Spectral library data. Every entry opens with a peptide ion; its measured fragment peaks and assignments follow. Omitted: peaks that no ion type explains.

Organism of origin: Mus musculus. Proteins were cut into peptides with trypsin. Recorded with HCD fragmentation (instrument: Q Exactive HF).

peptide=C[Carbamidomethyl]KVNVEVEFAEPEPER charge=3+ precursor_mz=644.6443
175.12  0.15 [y1];
183.08  0.07 [int AE-H2O];
201.09  0.07 [int AE];
201.12  0.06 [int VE-CO];
227.10  0.07 [int EP];
229.12  0.09 [int VE];
298.14  0.08 [int AEP];
314.16  0.14 [y5 2+];
365.68  0.06 [b6 2+];
384.19  0.08 [y3-NH3];
401.21  0.32 [y3];
479.74  0.06 [b8 2+];
601.31  0.09 [b5];
627.31  1.00 [y5];
730.35  0.20 [b6];
738.34  0.07 [y6-H2O];
756.35  0.19 [y6];
827.39  0.28 [y7];
829.42  0.13 [b7];
958.47  0.26 [b8];
974.46  0.20 [y8];
1103.50  0.09 [y9]
Probability correct: 99%

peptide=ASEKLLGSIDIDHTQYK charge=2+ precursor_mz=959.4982
240.13  0.24 [int EK-H2O];
258.14  0.10 [int EK];
270.11  0.09 [b3-H2O];
310.18  0.08 [y2];
345.18  0.06 [int SEK];
371.23  0.06 [int EKL];
416.21  0.21 [b4];
421.21  0.06 [y3-NH3];
501.30  0.08 [a5];
511.29  0.34 [b5-H2O];
529.30  0.55 [b5];
539.28  0.11 [y4];
614.39  0.07 [a6];
642.38  0.40 [b6];
676.34  0.35 [y5];
699.41  0.09 [b7];
786.43  0.06 [b8];
791.37  0.18 [y6];
815.94  0.07 [y14 2+];
816.45  0.08 [y14 2+ iso1];
886.44  0.10 [b16 2+];
904.45  0.20 [y7];
950.49  0.14 [prec-H2O 2+];
1014.54  0.07 [b10];
1019.48  0.24 [y8];
1127.63  0.07 [b11];
1132.56  0.13 [y9];
1219.59  0.20 [y10];
1242.65  0.09 [b12];
1258.60  0.13 [y11-H2O];
1276.62  1.00 [y11];
1371.70  0.10 [y12-H2O];
1372.68  0.09 [y12-NH3];
1389.70  0.64 [y12];
1502.79  0.27 [y13]
Probability correct: 99%

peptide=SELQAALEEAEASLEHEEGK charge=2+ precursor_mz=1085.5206
217.08  0.41 [b2];
440.21  0.28 [b4-H2O];
529.26  0.34 [b5];
599.28  0.39 [y5];
600.29  0.45 [b6];
928.44  0.35 [y8];
977.47  0.30 [y18 2+];
999.47  0.37 [y9];
1128.53  0.38 [y10];
1199.56  0.69 [y11];
1328.60  0.73 [y12];
1457.66  0.84 [y13];
1570.73  1.00 [y14];
1641.73  0.63 [y15];
1712.78  0.47 [y16];
1713.80  0.56 [y16 iso1]
Probability correct: 90%